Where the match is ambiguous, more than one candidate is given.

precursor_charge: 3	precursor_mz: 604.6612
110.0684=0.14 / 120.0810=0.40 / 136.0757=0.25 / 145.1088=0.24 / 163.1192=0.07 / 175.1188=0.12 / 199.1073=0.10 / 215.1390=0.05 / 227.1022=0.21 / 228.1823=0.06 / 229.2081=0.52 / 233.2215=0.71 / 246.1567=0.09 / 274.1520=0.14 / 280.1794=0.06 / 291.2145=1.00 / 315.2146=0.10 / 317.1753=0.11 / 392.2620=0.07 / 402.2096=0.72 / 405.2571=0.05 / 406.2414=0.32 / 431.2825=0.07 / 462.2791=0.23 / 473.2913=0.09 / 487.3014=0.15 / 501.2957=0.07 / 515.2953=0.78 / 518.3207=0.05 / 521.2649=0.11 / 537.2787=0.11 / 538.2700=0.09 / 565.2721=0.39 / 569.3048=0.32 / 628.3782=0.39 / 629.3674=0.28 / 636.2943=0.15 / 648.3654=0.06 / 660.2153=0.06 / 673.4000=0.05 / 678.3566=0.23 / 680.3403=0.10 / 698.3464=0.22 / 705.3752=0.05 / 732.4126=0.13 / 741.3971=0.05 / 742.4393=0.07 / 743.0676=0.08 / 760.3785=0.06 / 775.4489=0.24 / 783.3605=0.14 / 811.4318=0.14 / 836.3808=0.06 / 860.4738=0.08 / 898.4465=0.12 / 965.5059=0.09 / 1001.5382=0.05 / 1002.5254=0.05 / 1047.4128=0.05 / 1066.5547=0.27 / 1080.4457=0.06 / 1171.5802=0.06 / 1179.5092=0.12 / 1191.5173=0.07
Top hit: [+144.1021]-EQIIFPEIEYDK[+144.1021] [0.99]
Modifications: an iTRAQ 4-plex tag on the N-terminus and an iTRAQ 4-plex tag on K12 | Formula: C79[13C]6H130N16[15N]2O25 | Error: +1.2 ppm | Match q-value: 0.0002 | From protein: Large ribosomal subunit protein uL5 (rplE, Q5F5T9) | Measured neutral mass: 1810.962 Da | Residues whose order the peaks leave open: P6-E7
Assigned peaks:
mz,ion
291.2145,y1
406.2414,y2
569.3048,y3
698.3464,y4
811.4318,y5
274.1520,b1
402.2096,b2
515.2953,b3
628.3782,b4
775.4489,b5
1001.5382,b7
680.3403,y4-H2O
246.1567,a1
487.3014,a3
199.1073,internal-PE-CO
227.1022,internal-PE
120.0810,immonium F
136.0757,immonium Y
145.1088,cleaved tag

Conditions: Derived from Neisseria gonorrhoeae. Sample conditions: material: cells; medium: GC agar; time: 20 h growth; extract: whole-cell lysate, tryptic peptides; itraq channels: reference strain ATCC 49226 (114) and three cephalosporin-resistant clinical isolates (115, 116, 117). enzyme=trypsin. Data were collected on Q Exactive.